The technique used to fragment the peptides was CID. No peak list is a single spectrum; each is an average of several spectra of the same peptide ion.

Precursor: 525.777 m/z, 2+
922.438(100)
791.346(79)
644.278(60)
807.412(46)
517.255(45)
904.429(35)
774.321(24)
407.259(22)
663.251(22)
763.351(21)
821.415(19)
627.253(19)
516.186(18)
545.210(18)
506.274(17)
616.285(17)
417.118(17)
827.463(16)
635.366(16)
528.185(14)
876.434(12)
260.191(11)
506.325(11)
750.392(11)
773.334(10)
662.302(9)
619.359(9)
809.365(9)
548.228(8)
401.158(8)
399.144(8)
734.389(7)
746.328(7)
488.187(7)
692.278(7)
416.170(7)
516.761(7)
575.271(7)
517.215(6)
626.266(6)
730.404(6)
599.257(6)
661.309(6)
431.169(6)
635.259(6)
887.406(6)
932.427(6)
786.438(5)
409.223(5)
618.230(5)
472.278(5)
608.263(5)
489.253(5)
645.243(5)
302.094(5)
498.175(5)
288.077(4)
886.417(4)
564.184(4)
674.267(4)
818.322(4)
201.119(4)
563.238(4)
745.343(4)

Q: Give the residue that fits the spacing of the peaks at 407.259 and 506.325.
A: The spacing comes out at 99.066. That corresponds to valine (V), residue mass 99.068.

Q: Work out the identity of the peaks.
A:
- y8, 922.438
- b7, 791.346
- b6, 644.278
- y7, 807.412
- prec-NH3(2+), 517.255
- b8, 904.429
- b7-NH3, 774.321
- y3, 407.259
- a7, 763.351
- b6-NH3, 627.253
- b5, 545.210
- a6, 616.285
- DGDE internal, 417.118
- y5, 635.366
- b5-NH3, 528.185
- a8, 876.434
- y2, 260.191
- y4, 506.325
- y6, 750.392
- b7-H2O, 773.334
- GDEV internal, 401.158
- b4-NH3, 399.144
- b4, 416.170
- prec-H2O(2+), 516.761
- a5, 517.215
- b6-H2O, 626.266
- b8-NH3, 887.406
- GDE internal, 302.094
- DGD internal, 288.077
- b8-H2O, 886.417

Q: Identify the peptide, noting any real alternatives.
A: KDGDEVFIK
Confidence in the match: 0.99
Other contenders: n/a